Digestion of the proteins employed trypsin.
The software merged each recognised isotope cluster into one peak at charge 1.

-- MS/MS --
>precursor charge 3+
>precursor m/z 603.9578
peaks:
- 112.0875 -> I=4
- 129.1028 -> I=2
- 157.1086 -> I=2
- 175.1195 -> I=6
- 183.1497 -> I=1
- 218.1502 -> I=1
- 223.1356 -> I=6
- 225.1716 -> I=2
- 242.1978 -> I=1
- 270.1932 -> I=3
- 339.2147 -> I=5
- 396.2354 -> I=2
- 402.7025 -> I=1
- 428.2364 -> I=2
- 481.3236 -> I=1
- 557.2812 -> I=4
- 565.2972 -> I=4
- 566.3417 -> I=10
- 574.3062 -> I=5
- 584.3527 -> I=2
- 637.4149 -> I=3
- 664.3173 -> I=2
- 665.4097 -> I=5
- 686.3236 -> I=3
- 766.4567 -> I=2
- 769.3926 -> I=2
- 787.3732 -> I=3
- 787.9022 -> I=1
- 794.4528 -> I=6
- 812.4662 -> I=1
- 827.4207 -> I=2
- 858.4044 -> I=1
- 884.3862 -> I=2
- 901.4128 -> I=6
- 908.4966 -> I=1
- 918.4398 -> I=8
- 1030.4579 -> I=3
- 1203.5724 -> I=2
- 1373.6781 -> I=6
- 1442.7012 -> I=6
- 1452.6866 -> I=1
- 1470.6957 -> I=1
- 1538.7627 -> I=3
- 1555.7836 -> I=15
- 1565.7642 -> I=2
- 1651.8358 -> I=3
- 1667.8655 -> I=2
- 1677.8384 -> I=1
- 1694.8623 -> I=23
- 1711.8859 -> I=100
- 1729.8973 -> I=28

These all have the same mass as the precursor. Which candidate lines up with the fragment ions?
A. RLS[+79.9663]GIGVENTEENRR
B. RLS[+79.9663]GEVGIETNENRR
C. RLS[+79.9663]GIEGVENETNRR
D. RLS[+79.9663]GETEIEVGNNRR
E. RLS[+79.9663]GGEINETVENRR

A, i.e. RLS[+79.9663]GIGVENTEENRR.

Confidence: 99%
Peaks accounted for:
112.0875  imm. R-NH3
157.1086  y1-H2O+
175.1195  y1+
223.1356  y3++
242.1978  a2+
270.1932  b2+
339.2147  b3-H3PO4+
396.2354  b4-H3PO4+
402.7025  y6++
428.2364  y3-NH3+
557.2812  y4-NH3+
566.3417  b6-H3PO4+
574.3062  y4+
664.3173  b6+
665.4097  b7-H3PO4+
686.3236  y5-NH3+
769.3926  b14-H3PO4++
787.3732  y6-NH3+
794.4528  b8-H3PO4+
901.4128  y7-NH3+
908.4966  b9-H3PO4+
918.4398  y7+
1030.4579  y8-NH3+
1203.5724  y10+
1373.6781  y12+
1442.7012  y13-H3PO4+
1555.7836  y14-H3PO4+